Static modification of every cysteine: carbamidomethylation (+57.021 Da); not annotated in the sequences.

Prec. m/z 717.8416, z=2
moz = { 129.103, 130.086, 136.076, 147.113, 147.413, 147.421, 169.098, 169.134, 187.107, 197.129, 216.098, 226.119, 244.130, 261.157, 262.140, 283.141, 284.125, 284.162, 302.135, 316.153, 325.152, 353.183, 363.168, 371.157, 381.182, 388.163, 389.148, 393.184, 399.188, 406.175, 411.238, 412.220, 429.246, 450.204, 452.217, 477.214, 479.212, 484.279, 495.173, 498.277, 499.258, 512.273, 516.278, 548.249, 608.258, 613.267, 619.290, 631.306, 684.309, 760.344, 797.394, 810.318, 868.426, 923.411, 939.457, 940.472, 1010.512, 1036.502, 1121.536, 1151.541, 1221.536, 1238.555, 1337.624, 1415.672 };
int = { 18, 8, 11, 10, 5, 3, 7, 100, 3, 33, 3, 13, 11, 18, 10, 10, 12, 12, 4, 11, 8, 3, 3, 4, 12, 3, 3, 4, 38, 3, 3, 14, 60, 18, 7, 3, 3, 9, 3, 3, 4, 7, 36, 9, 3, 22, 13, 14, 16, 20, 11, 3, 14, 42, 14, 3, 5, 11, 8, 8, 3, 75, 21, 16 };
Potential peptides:
  PVSDLYEDSPANK: 99%
Modifications: none
Chemical formula: C62H95N15O24
Calculated mass: 1433.6674 Da
Error: +0.8 ppm
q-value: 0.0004
Source protein: Peroxiredoxin-5 (LOC113497711, A0A7E5VYL1)
Precursor neutral mass: 1433.669 Da
Peptide ends: one end was not made by the enzyme
Order not fixed by the main ion series: P10-A11
Peak identities: 129.103 = y1-18, 130.086 = y1-17, 136.076 = imm(Y), 147.113 = y1, 169.098 = int PA, 169.134 = a2, 187.107 = int VS, 197.129 = b2, 244.130 = y2-17, 261.157 = y2, 283.141 = int PAN, 284.125 = int VSD-18, 284.162 = b3, 302.135 = int VSD, 316.153 = y6^2, 371.157 = int DSPA, 381.182 = b4-18, 399.188 = b4, 411.238 = y4-18, 412.220 = y4-17, 429.246 = y4, 479.212 = int SDLY, 484.279 = a5, 495.173 = int YEDS, 512.273 = b5, 516.278 = y5, 631.306 = y6, 760.344 = y7, 923.411 = y8, 1036.502 = y9, 1221.536 = y11-17, 1238.555 = y11, 1337.624 = y12

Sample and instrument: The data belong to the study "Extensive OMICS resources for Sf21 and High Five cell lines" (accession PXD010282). The study's record names Spodoptera frugiperda and Trichoplusia ni. Sample conditions: strain: High Five; material: cells; extract: tryptic peptides, high pH reversed-phase prefractionated; method: MaxQuant Andromeda peak list, HCD FTMS. The enzyme used for digestion was trypsin. Fragment m/z values are singly charged equivalents where a charge could be assigned, and as recorded otherwise.